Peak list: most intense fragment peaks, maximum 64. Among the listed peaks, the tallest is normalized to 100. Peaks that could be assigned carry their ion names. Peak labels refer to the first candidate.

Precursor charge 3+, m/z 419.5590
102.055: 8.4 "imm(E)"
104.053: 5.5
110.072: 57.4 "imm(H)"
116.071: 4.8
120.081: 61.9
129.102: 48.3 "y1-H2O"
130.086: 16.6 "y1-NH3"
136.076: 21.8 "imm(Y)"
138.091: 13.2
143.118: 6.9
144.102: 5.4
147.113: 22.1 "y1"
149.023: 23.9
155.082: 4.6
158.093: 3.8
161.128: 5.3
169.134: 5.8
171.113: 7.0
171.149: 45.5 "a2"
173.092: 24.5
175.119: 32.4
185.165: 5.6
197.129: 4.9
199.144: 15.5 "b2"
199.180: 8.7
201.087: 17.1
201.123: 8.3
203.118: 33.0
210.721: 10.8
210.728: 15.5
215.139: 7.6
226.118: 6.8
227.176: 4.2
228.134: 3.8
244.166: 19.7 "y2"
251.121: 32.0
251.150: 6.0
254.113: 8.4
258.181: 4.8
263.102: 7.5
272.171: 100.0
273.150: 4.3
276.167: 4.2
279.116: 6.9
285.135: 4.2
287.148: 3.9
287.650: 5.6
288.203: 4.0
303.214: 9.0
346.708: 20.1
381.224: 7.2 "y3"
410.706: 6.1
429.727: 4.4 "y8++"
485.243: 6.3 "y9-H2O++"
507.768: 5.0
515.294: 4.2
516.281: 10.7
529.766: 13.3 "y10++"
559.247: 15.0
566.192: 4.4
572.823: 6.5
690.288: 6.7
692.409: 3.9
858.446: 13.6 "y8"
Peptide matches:
* VVAEGGSYLHPK (confidence 90%)
Formula: C57H89N15O17 | Calculated monoisotopic mass: 1255.6561 Da | Precursor mass error: -0.7 ppm | Bonds covered: 5 of 11 | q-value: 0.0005 | Precursor neutral mass: 1255.655 Da | Order not shown by the fragments: A3-E4, G5-L9

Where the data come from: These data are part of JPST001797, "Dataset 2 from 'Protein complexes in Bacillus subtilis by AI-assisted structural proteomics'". organism=Bacillus subtilis subsp. subtilis str. 168. Sample details: strain: 168; material: cell debris (insoluble fraction); treatment: in-cell crosslinking with DSSO; fraction: SCX 14. Cleaved with trypsin. The spectra were recorded on Q Exactive HF.